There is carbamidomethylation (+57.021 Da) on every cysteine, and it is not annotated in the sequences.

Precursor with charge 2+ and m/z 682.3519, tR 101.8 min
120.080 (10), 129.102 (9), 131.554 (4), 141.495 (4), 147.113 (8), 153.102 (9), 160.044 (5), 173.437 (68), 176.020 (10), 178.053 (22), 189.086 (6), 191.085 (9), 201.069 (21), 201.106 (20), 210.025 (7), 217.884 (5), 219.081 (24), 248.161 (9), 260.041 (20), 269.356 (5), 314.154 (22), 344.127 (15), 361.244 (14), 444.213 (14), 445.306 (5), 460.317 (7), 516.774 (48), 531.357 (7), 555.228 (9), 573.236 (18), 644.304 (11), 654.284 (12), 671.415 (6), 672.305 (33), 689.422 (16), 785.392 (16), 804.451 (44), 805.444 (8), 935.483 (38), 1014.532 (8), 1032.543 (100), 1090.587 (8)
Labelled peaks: 147.113 y1 +K | 248.161 y2 +T | 361.244 y3 +I | 460.317 y4 +V | 531.357 y5 +A | 689.422 y7 +GT | 804.451 y8 +D | 935.483 y9 +M | 1032.543 y10 +P | 516.774 y10++ | 219.081 b2 +MS | 129.102 y1-H2O | 671.415 y7-H2O | 1014.532 y10-H2O | 201.069 b2-H2O | 314.154 b3-H2O | 191.085 a2 | 344.127 int(PMD) | 573.236 int(PMDGTA)
Best candidate: MSIPMDGTAVITK
ID confidence: almost certain
Formula: C58H102N14O19S2
Species: Mus musculus
Observed mass: 1362.689 Da

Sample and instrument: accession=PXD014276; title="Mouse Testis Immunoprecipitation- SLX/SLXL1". Organism: Mus musculus. Sample details: material: testis lysate; treatment: SLX/SLXL1 antibody immunoprecipitation. Digestion: trypsin. Precursor fragmentation: HCD.